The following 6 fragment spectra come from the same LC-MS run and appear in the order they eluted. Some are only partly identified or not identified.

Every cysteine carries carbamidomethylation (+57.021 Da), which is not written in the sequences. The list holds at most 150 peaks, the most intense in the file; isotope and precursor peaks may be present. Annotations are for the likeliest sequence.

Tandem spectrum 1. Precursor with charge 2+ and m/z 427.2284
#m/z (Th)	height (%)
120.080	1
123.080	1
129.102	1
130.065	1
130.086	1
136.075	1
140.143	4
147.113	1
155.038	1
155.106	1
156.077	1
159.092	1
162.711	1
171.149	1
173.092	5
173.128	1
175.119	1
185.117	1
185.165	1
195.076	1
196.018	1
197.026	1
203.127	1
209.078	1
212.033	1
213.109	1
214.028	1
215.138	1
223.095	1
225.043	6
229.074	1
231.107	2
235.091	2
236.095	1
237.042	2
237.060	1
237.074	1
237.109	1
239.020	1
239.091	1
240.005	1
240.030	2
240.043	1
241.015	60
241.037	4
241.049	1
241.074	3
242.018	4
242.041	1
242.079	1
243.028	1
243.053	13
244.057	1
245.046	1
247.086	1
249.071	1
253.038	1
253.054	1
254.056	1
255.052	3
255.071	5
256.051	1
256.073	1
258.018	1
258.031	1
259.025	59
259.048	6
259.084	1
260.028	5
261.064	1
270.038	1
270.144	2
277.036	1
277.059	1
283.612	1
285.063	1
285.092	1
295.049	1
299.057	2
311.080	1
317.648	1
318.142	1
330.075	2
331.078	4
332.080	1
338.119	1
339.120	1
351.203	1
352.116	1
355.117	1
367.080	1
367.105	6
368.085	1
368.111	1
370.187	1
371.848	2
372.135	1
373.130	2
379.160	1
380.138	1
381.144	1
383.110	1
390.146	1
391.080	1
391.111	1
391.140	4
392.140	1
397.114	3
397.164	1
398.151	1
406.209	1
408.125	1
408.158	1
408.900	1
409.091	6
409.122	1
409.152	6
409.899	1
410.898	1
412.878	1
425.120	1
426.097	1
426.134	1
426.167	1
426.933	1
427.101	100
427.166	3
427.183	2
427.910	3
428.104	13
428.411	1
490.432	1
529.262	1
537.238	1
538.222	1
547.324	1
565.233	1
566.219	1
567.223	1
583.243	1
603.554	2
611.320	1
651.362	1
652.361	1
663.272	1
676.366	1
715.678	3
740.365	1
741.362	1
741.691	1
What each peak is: nothing assigned
Ranked matches: no reliable match
Measured neutral mass: 852.442 Da

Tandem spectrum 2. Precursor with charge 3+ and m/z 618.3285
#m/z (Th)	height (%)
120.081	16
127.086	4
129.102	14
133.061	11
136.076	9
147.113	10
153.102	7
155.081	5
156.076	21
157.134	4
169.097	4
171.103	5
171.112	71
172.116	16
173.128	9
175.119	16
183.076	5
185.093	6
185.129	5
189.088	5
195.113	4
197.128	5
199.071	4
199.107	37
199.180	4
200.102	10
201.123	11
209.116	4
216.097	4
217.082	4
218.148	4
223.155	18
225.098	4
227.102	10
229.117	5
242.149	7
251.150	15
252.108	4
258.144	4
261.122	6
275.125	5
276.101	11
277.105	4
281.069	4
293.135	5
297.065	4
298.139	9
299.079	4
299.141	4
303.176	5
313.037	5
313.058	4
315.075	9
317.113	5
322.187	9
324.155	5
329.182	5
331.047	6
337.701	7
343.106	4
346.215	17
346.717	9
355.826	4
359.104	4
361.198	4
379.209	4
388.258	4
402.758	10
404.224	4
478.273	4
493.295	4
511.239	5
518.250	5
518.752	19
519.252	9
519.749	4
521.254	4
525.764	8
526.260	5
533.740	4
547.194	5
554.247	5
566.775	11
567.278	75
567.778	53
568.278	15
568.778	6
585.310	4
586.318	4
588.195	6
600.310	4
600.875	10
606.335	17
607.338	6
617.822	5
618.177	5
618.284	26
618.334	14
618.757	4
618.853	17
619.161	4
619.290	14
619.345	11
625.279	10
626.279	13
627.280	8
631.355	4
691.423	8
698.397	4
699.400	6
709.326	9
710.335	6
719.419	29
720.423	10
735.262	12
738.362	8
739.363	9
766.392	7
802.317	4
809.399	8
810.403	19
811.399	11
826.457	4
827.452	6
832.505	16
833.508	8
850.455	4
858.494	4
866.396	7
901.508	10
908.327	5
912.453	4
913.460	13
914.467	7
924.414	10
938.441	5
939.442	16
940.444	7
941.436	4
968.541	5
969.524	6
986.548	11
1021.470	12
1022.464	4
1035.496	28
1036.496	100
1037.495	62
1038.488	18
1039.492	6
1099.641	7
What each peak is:
ion	m/z
y1	156.076
b3	242.149
y2-H2O	275.125
y2	293.135
y9(2+)	511.239
b6	606.335
b6 13C	607.338
a7	691.423
y6	709.326
y6 13C	710.335
b7	719.419
b7 13C	720.423
b8	832.505
b8 13C	833.508
y8	924.414
y9	1021.470
y9 13C	1022.464
Ranked matches:
1. AGLLHNILPSQSTDLHH	good
Formula: C81H129N25O25 | Precursor mass error: +2.4 ppm | Intensity explained: 12% | Measured neutral mass: 1851.964 Da

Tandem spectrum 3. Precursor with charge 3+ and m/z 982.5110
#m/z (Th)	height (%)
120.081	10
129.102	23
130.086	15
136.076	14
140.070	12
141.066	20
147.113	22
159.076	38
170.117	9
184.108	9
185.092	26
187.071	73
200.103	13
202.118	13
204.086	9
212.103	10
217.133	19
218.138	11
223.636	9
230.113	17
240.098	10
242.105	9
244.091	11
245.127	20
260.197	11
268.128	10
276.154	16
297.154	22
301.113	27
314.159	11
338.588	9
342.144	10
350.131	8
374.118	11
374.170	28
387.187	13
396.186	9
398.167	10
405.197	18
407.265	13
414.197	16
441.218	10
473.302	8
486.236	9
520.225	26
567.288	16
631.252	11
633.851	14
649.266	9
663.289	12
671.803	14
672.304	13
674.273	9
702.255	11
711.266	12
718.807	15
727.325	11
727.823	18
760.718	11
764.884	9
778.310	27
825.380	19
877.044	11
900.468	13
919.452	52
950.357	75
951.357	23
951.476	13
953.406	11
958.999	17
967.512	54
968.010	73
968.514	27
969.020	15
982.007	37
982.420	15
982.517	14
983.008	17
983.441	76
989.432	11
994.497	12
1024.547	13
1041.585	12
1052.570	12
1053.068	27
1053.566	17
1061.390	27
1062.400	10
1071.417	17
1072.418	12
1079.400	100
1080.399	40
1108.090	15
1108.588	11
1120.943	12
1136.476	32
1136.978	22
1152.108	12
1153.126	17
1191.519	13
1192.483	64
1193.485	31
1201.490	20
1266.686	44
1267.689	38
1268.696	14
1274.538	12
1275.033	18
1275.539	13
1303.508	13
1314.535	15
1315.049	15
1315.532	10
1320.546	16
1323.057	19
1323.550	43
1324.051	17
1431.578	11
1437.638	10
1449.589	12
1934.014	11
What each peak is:
ion	m/z
imm F	120.081
y1-H2O	129.102
y1-NH3	130.086
y1	147.113
a2	202.118
b2-H2O	212.103
b2	230.113
y2	260.197
b4-H2O	396.186
y3	407.265
b4	414.197
y10(2+)	633.851
b8-NH3	825.380
y17-NH3(2+)	958.999
y17(2+)	967.512
y17(2+) 13C	968.010
y17(2+) 13C2	968.514
y17(2+) 13C3	969.020
p(3+)	982.517
b10-H2O	994.497
y8-NH3	1024.547
y8	1041.585
y19(2+)	1052.570
y19(2+) 13C	1053.068
y19(2+) 13C2	1053.566
y20-NH3(2+)	1108.090
y20-NH3(2+) 13C	1108.588
y21(2+)	1152.108
y10	1266.686
y10 13C	1267.689
y10 13C2	1268.696
y17	1934.014
Ranked matches:
1. QTPSTQAQGLPAQAQATPQHQQQLFLK	good
Formula: C128H205N39O41 | Precursor mass error: -1.5 ppm | Intensity explained: 26% | Measured neutral mass: 2944.511 Da

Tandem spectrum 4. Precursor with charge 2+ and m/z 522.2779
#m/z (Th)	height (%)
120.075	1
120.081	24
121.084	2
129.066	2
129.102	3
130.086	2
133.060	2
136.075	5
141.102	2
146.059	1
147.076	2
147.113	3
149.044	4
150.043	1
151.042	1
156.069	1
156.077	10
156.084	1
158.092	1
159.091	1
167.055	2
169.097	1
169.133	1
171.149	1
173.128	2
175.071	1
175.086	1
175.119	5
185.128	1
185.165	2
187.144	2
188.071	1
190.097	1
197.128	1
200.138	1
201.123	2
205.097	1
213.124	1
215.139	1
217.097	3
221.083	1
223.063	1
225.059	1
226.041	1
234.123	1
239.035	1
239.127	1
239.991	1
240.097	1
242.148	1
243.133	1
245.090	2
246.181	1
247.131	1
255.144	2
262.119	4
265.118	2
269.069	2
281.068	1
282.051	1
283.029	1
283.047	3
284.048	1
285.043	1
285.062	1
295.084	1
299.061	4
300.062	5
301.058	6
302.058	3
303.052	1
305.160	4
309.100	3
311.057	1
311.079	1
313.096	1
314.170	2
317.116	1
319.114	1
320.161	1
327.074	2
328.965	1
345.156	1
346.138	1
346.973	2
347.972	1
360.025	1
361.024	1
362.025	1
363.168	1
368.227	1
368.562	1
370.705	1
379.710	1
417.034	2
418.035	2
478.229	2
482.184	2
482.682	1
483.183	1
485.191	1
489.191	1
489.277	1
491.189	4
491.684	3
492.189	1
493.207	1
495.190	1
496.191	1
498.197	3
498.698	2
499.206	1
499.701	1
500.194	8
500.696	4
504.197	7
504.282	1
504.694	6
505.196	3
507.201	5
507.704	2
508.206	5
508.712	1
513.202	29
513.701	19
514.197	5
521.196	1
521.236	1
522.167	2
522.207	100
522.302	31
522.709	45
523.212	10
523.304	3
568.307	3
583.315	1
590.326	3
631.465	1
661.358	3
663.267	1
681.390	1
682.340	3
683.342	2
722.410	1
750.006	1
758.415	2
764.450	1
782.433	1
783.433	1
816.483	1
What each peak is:
ion	m/z
imm F	120.081
imm F 13C	121.084
y1	156.077
a2	234.123
b2-NH3	245.090
y2	255.144
b2	262.119
internal LAE	314.170
b3-H2O	345.156
b3-NH3	346.138
b3	363.168
y3	368.227
y5	568.307
y6	681.390
y7	782.433
y7 13C	783.433
Ranked matches:
1. FNTLAELVH	fair
Measured neutral mass: 1042.541 Da

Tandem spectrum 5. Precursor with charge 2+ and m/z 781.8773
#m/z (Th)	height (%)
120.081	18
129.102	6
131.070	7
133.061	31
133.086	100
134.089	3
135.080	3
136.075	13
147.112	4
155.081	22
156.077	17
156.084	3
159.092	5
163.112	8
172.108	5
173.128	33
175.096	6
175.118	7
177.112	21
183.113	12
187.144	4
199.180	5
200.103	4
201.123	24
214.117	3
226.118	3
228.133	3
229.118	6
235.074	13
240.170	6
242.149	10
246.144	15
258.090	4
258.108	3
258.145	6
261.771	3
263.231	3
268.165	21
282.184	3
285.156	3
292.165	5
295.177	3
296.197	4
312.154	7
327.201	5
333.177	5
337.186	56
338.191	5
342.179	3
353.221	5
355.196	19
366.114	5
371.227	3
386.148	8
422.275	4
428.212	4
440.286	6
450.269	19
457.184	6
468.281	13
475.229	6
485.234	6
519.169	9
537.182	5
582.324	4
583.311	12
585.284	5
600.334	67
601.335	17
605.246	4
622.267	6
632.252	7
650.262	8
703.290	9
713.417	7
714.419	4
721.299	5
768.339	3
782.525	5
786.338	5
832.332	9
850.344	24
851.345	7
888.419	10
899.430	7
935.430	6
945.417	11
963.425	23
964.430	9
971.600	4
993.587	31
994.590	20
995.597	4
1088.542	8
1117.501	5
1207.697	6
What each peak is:
ion	m/z
y1	133.061
y2-H2O	228.133
y2-NH3	229.118
b2	235.074
internal GLA	242.149
y2	246.144
internal GLS	258.145
internal IPG	268.165
internal GGGL	285.156
y3	333.177
internal PGLS	355.196
b3	366.114
internal GLSI	371.227
internal PGLSI	468.281
b6-H2O	519.169
b6	537.182
y6-H2O	582.324
y6-NH3	583.311
y6	600.334
y6 13C	601.335
a7	622.267
b7-H2O	632.252
b7	650.262
b8-H2O	703.290
y7	713.417
y7 13C	714.419
b8	721.299
b9-CH4SO	786.338
b9-H2O	832.332
b9	850.344
b9 13C	851.345
b10-CH4SO	899.430
a10	935.430
b10-H2O	945.417
b10	963.425
b10 13C	964.430
b12	1117.501
Ranked matches:
1. SM[Oxidation]MGGGLAEIPGLSIN	good
2. SMM[Oxidation]GGGLAEIPGLSIN	speculative
Formula: C65H111N17O23S2 | Precursor mass error: -5.1 ppm | Intensity explained: 41% | Measured neutral mass: 1561.740 Da

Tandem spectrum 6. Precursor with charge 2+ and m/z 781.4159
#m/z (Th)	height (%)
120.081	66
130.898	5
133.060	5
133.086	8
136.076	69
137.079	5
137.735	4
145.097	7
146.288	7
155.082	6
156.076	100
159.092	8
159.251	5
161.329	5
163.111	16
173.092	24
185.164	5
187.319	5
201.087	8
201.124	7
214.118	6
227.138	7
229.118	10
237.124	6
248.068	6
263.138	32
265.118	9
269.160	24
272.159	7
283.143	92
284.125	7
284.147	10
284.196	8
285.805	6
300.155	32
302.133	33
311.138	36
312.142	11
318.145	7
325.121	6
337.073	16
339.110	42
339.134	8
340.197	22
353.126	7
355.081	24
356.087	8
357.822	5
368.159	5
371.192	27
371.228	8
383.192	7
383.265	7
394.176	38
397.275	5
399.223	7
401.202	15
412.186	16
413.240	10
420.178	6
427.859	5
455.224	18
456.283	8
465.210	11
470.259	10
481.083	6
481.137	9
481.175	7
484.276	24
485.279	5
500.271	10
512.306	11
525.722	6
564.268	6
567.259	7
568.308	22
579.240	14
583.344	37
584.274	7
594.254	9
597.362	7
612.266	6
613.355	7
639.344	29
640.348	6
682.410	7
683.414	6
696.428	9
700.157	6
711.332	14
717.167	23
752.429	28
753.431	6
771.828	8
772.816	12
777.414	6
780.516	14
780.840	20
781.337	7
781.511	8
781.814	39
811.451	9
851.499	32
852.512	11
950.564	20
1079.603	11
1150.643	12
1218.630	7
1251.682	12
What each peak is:
ion	m/z
imm F	120.081
imm Y	136.076
imm Y 13C	137.079
internal TA-CO	145.097
internal TA-H2O	155.082
y1	156.076
internal TA	173.092
internal AE	201.087
internal EV-CO	201.124
internal EV	229.118
internal YT-CO	237.124
internal YT	265.118
y2	269.160
a2	283.143
internal TAE-H2O	284.125
a2 13C	284.147
internal VLA	284.196
internal AEV	300.155
internal TAE	302.133
b2	311.138
b2 13C	312.142
y3	340.197
internal ALDA	371.192
internal VVLA	383.265
b3-H2O	394.176
internal AEVV	399.223
internal TAEV	401.202
b3	412.186
internal LALD	413.240
y4	455.224
b4-H2O	465.210
y5	568.308
a5	584.274
b5-H2O	594.254
b5	612.266
y6	639.344
y6 13C	640.348
b6	711.332
y7	752.429
y7 13C	753.431
y8	851.499
y9	950.564
y10	1079.603
y11	1150.643
y12	1251.682
Ranked matches:
1. FYTAEVVLALDAIH	firm
Formula: C74H112N16O21 | Precursor mass error: -1.0 ppm | Intensity explained: 59% | Measured neutral mass: 1560.817 Da

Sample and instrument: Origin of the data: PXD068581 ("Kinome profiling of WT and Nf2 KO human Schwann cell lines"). The sample material stems from Homo sapiens. The digestion used trypsin. Precursors were fragmented using HCD; instrument: Q Exactive HF.